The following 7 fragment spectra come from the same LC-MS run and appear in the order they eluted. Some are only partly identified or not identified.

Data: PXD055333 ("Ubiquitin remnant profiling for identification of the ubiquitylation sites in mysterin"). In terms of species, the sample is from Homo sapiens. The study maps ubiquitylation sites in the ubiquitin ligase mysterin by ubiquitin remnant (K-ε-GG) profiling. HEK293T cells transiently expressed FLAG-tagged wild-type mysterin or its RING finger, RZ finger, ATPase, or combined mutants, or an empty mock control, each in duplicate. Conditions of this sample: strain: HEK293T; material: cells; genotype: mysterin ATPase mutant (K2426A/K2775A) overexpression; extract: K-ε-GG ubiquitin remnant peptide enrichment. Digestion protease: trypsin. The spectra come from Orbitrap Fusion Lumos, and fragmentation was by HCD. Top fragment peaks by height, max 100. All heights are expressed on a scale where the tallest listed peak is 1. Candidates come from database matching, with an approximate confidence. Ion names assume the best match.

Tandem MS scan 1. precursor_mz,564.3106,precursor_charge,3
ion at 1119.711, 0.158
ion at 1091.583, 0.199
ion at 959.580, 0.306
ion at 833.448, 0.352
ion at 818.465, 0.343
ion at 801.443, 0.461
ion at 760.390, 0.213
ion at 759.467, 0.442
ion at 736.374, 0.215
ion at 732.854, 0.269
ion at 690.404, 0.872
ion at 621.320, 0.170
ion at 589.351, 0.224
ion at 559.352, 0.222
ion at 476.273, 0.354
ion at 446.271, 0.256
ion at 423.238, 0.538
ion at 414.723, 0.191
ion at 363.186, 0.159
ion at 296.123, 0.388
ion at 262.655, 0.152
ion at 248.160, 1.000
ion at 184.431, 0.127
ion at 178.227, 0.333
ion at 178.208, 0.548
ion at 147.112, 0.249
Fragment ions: [(147.112, "y1"), (248.160, "y2"), (363.186, "y3"), (476.273, "y4"), (589.351, "y5"), (690.404, "y6"), (818.465, "y7"), (1091.583, "y9"), (760.390, "b5"), (801.443, "y7-NH3")]
Candidate: K[GG]TQKC[Carbamidomethyl]LQTLLDTK
Confidence: 55%
Close rivals: KTQK[GG]C[Carbamidomethyl]LQTLLDTK, probability 45%
Neutral mass: 1689.910 Da

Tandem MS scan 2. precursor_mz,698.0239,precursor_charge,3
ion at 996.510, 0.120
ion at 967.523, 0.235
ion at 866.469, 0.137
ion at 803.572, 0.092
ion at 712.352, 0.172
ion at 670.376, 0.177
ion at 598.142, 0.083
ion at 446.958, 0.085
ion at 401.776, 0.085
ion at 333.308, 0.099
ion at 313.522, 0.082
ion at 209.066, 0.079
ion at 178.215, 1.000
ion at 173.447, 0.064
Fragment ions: [(866.469, "y6"), (967.523, "y7"), (670.376, "b6"), (996.510, "b9")]
Candidate: KALELDPDNETYK[GG]SNLK
Confidence: 85%
Close rivals: none of these, probability 15%
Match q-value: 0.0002
Neutral mass: 2091.050 Da
Order taken from the database: K1-D6, P7-N9, Y12-K17

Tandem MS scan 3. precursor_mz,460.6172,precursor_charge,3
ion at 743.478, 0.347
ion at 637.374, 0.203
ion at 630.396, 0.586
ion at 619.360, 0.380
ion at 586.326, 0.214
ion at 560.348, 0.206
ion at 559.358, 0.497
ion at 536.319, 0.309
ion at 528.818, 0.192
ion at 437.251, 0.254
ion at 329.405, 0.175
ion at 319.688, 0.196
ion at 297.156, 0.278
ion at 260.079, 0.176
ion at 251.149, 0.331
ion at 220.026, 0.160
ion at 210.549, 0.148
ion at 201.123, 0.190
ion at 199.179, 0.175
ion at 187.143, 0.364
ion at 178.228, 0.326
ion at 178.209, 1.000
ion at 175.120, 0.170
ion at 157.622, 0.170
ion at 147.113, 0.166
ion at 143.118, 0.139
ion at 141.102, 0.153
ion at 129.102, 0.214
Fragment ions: [(147.113, "y1"), (559.358, "y4"), (630.396, "y5"), (743.478, "y6"), (251.149, "b2"), (437.251, "b4"), (536.319, "b5"), (637.374, "b6"), (129.102, "y1-H2O"), (619.360, "b6-H2O")]
Candidate: HLSVVTLAAK[GG]VK
Confidence: 95%
Close rivals: HLSVVTLAAKVK[GG], probability 5%
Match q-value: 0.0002
Neutral mass: 1378.830 Da
Order taken from the database: H1-L2, S3-V4, A9-V11

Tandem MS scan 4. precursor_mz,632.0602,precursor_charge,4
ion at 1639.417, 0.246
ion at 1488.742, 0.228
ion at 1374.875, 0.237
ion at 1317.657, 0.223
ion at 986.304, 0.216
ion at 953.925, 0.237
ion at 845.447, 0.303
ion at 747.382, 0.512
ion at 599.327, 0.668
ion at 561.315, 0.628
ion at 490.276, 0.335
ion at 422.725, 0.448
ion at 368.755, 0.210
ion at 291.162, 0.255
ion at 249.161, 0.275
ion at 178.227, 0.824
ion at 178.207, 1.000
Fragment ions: [(490.276, "y4"), (561.315, "y5"), (747.382, "y6"), (422.725, "y7(2+)"), (599.327, "b6"), (291.162, "b6-H2O(2+)")]
Candidate: RAAATQPDAK[GG]DTPDEPWAFPAR
Confidence: 60%
Close rivals: none of these, probability 40%
Neutral mass: 2524.212 Da

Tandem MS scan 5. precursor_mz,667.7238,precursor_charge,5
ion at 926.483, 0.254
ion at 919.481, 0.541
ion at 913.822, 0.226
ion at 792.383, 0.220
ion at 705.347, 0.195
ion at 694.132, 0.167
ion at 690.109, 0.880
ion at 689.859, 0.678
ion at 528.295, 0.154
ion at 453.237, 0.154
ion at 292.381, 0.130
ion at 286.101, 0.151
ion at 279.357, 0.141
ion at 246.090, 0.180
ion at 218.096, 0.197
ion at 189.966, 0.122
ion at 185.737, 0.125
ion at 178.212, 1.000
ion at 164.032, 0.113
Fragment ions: [(705.347, "y6"), (792.383, "y7"), (453.237, "y8(2+)"), (246.090, "b2"), (218.096, "a2")]
Candidate: NMDSMPELQKLQQLK[GG]DETGELSSADEKR
Confidence: 30%
Close rivals: NMDSMPELQK[GG]LQQLKDETGELSSADEKR, probability 30%; none of these, probability 40%
Neutral mass: 3333.583 Da

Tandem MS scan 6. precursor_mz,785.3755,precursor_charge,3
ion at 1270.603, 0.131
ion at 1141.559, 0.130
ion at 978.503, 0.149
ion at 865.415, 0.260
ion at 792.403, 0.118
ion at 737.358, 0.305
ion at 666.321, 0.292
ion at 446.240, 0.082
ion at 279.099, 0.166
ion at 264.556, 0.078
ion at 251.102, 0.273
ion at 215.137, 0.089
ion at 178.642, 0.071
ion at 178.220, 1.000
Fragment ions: [(446.240, "y4"), (666.321, "y6"), (737.358, "y7"), (865.415, "y8"), (978.503, "y9"), (1141.559, "y10"), (1270.603, "y11"), (279.099, "b2"), (251.102, "a2"), (215.137, "int(IT)")]
Candidate: DYITYWK[GG]EYIQAGYSSPR
Confidence: 90%
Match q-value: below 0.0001
Neutral mass: 2353.105 Da
Order taken from the database: D1-Y2, I3-K7, G13-Y14, S15-R18

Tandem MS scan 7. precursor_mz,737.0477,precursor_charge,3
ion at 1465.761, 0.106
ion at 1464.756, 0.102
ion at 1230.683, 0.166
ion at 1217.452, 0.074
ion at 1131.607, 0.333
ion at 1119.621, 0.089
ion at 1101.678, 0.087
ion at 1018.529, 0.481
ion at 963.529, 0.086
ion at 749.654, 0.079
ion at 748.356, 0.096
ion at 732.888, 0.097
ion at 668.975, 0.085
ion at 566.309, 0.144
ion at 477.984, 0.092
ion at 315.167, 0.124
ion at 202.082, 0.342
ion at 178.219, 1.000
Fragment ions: [(1018.529, "y8"), (1131.607, "y9"), (566.309, "y9(2+)"), (1230.683, "y10"), (1464.756, "y12"), (732.888, "y12(2+)"), (202.082, "b2"), (315.167, "b3"), (1465.761, "y12 13C")]
Candidate: SNLMDAISFVLGEK[GG]TSNLR
Confidence: 90%
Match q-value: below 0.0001
Neutral mass: 2208.121 Da
Order taken from the database: S1-N2, M4-I7, S8-F9, G12-R19